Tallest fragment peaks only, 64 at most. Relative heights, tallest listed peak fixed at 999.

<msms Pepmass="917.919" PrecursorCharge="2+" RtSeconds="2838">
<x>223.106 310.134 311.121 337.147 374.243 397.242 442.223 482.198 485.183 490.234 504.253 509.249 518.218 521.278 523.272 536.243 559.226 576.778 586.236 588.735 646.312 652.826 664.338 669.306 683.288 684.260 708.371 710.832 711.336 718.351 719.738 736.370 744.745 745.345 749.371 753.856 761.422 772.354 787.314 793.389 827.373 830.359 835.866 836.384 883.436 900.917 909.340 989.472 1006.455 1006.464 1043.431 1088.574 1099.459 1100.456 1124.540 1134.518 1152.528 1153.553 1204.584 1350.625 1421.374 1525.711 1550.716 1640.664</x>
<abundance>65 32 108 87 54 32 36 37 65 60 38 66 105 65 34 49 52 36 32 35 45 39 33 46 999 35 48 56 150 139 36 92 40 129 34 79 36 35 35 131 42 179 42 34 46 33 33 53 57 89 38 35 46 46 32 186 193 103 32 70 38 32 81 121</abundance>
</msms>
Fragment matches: y2 at 311.121; y4 at 485.183; y5 at 586.236; y6 at 683.288; y7 at 830.359; y10 at 1099.459; b3 at 374.243; b4 at 521.278; b6 at 736.370; b7 at 793.389; b10 at 1152.528; b12 at 1350.625; b6-H2O at 718.351; b10-H2O at 1134.518; a6 at 708.371; a10 at 1124.540; y10 isotope at 1100.456
Hits:
1. ILFM(ox)NTGPDFPTSSYE 99%
Modified residues: oxidation on M4 | Molecular formula: C83H119N17O28S | Matched intensity: 50% | Measured neutral mass: 1833.823 Da | Specificity: one end was not made by the enzyme | Order not fixed by the main ion series: I1-F3, N5-T6, P8-D9, Y15-E16

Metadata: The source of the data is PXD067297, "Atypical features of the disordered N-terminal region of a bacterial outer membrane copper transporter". The sample was taken from Caulobacter vibrioides NA1000. Caulobacter vibrioides strains with mutated or truncated PcoB (outer membrane copper transporter) and PcoA were compared by proteomics of periplasmic/outer membrane fractions. The study asks how the PcoB N-terminal domain affects PcoA and PcoB abundance and stability. Conditions of this sample: strain: NA1000; medium: PYE. Proteins were subjected to digestion with trypsin. The measurements were made on timsTOF Pro.